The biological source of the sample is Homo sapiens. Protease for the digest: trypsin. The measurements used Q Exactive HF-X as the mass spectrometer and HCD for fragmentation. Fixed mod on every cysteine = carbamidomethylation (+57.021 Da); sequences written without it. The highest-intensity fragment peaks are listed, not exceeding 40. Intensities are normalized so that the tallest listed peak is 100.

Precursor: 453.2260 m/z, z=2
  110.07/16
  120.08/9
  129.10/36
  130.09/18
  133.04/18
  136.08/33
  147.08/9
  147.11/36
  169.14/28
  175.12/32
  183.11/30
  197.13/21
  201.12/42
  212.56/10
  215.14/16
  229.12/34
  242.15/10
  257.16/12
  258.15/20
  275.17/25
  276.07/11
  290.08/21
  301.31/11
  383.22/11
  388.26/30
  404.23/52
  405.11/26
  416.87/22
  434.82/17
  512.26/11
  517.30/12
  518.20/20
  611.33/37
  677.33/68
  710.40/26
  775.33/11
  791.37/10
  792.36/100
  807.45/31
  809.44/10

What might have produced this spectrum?
LDCELQK
Chance of being right: 99%
Runners-up: none close

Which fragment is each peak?
147.11 → y1+ +K
275.17 → y2+ +Q
388.26 → y3+ +L
517.30 → y4+ +E
677.33 → y5+ +C
792.36 → y6+ +D
229.12 → b2+ +LD
518.20 → b4+ +CE
129.10 → y1-H2O+
130.09 → y1-NH3+
257.16 → y2-H2O+
258.15 → y2-NH3+
775.33 → y6-NH3+
201.12 → a2+
242.15 → int. LQ
276.07 → int. DC
290.08 → int. CE
405.11 → int. DCE
133.04 → imm(C(cam))

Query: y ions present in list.
y1, y2, y3, y4, y5 and y6.

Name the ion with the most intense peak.
Ion: y6+. m/z: 792.36. Corresponds to the last 6 residues (DCELQK), charge 1+.

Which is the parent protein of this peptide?
Calsyntenin-1 (CLSTN1, O94985), residues 116 to 122 (other genes whose proteins hold it: 1).